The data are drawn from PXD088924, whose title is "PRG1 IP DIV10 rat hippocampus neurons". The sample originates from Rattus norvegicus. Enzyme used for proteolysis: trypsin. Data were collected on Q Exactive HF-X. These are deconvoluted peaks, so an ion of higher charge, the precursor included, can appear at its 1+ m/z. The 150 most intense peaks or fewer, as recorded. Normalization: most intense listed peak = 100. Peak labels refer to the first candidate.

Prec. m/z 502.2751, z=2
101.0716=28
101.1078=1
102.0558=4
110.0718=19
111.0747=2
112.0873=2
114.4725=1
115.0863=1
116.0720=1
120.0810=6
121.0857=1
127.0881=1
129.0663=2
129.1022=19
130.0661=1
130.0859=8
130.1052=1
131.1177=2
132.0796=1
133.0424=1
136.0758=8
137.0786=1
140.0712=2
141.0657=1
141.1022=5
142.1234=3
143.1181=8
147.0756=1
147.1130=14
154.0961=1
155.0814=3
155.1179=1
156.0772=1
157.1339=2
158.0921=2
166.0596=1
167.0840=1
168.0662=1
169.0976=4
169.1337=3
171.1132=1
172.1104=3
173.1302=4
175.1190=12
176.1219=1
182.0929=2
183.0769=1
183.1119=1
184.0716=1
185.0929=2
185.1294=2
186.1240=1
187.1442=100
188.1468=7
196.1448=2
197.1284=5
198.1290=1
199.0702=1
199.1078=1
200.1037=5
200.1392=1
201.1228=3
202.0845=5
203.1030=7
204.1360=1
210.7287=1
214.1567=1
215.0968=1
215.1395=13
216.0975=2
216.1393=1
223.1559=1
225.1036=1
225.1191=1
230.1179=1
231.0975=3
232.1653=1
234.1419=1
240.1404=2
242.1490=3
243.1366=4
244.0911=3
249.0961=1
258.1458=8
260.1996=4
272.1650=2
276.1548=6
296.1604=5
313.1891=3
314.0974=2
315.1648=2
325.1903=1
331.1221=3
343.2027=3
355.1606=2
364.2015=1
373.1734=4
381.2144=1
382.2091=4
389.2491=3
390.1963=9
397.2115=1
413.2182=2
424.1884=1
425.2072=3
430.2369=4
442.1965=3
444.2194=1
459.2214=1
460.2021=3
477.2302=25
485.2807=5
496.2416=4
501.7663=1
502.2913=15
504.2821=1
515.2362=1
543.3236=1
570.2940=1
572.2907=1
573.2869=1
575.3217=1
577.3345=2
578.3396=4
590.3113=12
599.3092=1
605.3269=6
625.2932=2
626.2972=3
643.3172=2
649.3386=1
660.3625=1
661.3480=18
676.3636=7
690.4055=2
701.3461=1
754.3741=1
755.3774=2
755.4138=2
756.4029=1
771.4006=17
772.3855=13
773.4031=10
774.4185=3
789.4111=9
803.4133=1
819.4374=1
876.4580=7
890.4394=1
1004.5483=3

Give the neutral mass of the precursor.
From (m/z − 1.00728) × 2 we get 1002.536 Da.

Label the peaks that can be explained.
187.14 is a2, 101.07 is Imm-Q, 477.23 is y4, 129.10 is y1-18, 661.35 is y6, 771.40 is y7-18, 147.11 is y1, 215.14 is b2, 772.39 is y7-17, 590.31 is y5, 390.20 is y3, 789.41 is y7, 258.15 is y2-18, 130.09 is y1-17, 188.15 is a2 M+1, 276.15 is y2, 197.13 is b2-18, 200.10 is QA internal, 373.17 is y3-17, 102.06 is Imm-E, 173.13 is LS-28 internal, 331.12 is SNE internal, 313.19 is LQA internal, 460.20 is y4-17, 343.20 is b3, 201.12 is LS internal, 244.09 is NE internal, 242.15 is LQ internal, 315.16 is LSN internal, 185.13 is AL internal, 157.13 is AL-28 internal, 216.10 is NE-28 internal, 459.22 is y4-18, 214.16 is LQ-28 internal, 183.11 is LS-18 internal, 130.11 is y1-18 M+1, 573.29 is y5-17, 397.21 is b4-17, 325.19 is b3-18, 101.11 is Imm-K, 230.12 is y4-18^2

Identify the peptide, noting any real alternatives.
TLQALSNEK
Match probability: 99%

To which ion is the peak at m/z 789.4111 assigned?
m/z 789.4111 is y7: the last 7 residues (QALSNEK), charge 1+.